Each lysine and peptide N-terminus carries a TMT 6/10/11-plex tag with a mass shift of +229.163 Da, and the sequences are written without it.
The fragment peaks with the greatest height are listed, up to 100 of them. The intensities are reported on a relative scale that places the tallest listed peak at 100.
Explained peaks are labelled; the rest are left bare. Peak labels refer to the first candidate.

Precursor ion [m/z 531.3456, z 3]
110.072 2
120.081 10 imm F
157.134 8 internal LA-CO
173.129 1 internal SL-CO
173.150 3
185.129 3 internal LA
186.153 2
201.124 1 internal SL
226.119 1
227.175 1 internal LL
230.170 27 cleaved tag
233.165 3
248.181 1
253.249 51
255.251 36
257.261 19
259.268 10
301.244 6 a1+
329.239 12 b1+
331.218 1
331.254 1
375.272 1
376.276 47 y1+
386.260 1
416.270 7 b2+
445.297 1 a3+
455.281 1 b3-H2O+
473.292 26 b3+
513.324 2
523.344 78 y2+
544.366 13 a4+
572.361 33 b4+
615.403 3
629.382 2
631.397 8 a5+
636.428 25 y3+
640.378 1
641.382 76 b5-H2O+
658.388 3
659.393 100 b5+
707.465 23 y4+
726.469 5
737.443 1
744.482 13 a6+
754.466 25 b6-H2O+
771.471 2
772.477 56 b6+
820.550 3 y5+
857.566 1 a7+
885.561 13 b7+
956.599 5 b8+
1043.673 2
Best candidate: VSGVSLLALFK, 99%
Calculated monoisotopic mass: 1591.0115 Da; Precursor error: +2.2 ppm; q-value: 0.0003; Residues whose order the peaks leave open: none

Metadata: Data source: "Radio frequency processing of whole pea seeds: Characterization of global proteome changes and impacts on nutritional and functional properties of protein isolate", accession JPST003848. This one is from Lathyrus oleraceus subsp. oleraceus. Conditions of this sample: material: seed protein isolate. enzyme=trypsin. MS/MS acquired on Q Exactive.